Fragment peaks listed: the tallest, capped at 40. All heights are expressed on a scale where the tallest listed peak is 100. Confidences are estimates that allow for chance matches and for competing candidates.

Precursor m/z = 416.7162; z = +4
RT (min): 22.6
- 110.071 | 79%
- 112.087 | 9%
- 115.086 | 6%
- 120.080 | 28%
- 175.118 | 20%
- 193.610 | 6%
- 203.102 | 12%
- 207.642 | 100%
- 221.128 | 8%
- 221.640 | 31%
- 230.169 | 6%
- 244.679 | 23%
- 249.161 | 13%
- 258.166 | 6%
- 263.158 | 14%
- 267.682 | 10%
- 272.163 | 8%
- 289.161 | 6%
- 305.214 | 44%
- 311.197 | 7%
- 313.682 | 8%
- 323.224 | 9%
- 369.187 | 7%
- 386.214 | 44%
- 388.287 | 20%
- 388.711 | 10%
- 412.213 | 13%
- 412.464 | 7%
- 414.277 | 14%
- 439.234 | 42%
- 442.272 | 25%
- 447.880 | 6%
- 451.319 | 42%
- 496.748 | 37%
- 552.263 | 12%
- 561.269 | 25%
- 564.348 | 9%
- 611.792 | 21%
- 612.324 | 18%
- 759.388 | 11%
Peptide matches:
1. [+304.2071]-HTEN[+0.9840]TFSRPGGR - very high
Modified residues: a TMTpro tag on the N-terminus and deamidation on N4 | Calculated monoisotopic mass: 1662.8399 Da | Error: -2.5 ppm | Share of listed intensity explained: 65% | Cleavages seen: 8 of 11 | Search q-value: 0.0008 | Source protein: Caldesmon (CALD1, Q05682) | Protein positions: 505-516 | Protein's organism: Homo sapiens | Stretches of unproven order: F6-R8
Assignments:
H immonium 110.071
R-NH3 immonium 112.087
F immonium 120.080
y1 175.118
y4++ 193.610
b1++ 221.640
b2-H2O++ 263.158
b2++ 272.163
y3 289.161
whole tag 305.214
y4-NH3 369.187
y4 386.214
y7++ 388.711
prec-H2O++++ 412.213
prec-NH3++++ 412.464
a1 414.277
y8++ 439.234
b1 442.272
y9++ 496.748
y10-H2O++ 552.263
y10++ 561.269
y11++ 611.792
y6-NH3 612.324
y7-NH3 759.388

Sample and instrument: The biological source of the sample is Homo sapiens. Enzyme used for proteolysis: trypsin. Note that the data were acquired on Orbitrap Exploris 480 with HCD fragmentation.